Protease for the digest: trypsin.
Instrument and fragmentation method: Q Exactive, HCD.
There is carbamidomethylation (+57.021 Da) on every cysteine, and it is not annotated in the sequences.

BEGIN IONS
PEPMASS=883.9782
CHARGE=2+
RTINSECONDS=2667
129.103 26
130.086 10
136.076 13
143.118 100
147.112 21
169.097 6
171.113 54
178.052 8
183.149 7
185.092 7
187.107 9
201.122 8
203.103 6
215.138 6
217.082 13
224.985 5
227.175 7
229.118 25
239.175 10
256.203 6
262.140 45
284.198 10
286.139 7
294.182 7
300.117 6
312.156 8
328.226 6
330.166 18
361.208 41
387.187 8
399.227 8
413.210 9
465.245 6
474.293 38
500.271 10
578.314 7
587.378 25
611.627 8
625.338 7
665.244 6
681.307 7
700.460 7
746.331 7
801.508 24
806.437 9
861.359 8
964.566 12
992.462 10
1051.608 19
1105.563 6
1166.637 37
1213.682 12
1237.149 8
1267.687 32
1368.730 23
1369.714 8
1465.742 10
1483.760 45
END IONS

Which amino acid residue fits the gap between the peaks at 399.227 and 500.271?
Observed difference: 101.044. Matching residue: threonine (T). Residue mass: 101.048.

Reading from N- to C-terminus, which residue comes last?
Lysine (K)

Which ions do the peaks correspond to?
y1 147.112 | y2 262.140 | y3 361.208 | y4 474.293 | y5 587.378 | y6 700.460 | y7 801.508 | y8 964.566 | y9 1051.608 | y10 1166.637 | y11 1267.687 | y12 1368.730 | y13 1483.760 | b2 171.113 | b3 284.198 | b4 399.227 | b5 500.271 | y1-H2O 129.103 | y1-NH3 130.086 | y11-H2O++ 625.338 | y13-H2O 1465.742 | a2 143.118 | a3 256.203 | TT-H2O internal 185.092 | ID-CO internal 201.122 | TT internal 203.103 | TL internal 215.138 | DT internal 217.082 | II internal 227.175 | ID internal 229.118 | IDT-H2O internal 312.156 | TLL internal 328.226 | IDT internal 330.166 | immonium Y 136.076

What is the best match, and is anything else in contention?
GIIDTTDSYTLLIVDK, high

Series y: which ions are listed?
y1, y2, y3, y4, y5, y6, y7, y8, y9, y10, y11, y12 and y13.